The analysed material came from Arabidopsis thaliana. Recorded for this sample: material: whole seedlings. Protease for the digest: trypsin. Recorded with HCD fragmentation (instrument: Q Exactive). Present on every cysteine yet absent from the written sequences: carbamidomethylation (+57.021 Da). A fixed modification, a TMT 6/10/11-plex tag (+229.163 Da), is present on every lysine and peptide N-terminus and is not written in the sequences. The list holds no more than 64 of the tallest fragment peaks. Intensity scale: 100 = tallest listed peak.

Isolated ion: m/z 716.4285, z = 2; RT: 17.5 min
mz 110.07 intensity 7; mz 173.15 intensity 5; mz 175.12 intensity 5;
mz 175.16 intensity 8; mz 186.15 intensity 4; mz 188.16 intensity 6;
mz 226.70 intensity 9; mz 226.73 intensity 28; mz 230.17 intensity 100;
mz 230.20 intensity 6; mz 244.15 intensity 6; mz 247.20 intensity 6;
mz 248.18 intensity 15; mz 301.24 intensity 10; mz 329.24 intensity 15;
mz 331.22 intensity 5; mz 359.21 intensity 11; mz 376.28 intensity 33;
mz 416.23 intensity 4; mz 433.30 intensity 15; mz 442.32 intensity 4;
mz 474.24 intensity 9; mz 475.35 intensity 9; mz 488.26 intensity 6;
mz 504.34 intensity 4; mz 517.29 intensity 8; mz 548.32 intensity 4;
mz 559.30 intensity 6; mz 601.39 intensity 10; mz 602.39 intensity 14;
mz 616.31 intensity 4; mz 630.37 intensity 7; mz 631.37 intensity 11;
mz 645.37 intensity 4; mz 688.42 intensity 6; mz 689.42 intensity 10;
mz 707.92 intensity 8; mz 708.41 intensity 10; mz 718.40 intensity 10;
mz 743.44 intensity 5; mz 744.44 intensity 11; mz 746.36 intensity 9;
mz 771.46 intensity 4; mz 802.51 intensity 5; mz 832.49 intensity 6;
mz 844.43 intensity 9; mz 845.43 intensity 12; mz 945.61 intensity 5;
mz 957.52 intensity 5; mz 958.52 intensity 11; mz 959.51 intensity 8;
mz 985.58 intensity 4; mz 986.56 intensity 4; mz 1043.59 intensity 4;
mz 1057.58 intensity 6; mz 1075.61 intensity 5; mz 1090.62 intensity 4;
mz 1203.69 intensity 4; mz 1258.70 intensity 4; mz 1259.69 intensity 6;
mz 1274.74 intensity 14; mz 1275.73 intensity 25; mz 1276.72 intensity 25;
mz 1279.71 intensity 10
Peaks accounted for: [(230.17, "intact tag"), (376.28, "y1"), (359.21, "b1"), (708.41, "parent-NH3++ isotope"), (475.35, "y2"), (844.43, "b6"), (707.92, "parent-NH3++"), (488.26, "b2"), (559.30, "b3"), (331.22, "a1"), (957.52, "b7"), (616.31, "b4")]
Match: EEAGEVIVK, probability 0.90
Error: +2.7 ppm
Share of listed intensity explained: 32%
Backbone bonds with an ion: 7 of 8
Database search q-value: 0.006
Order taken from the database: E5-V6
Looks chimeric with: GETIISPGAK (2+), giving b2 416.23, y3 504.34, b3 517.29, y4 601.39, b4 630.37, y5 688.42, b5 743.44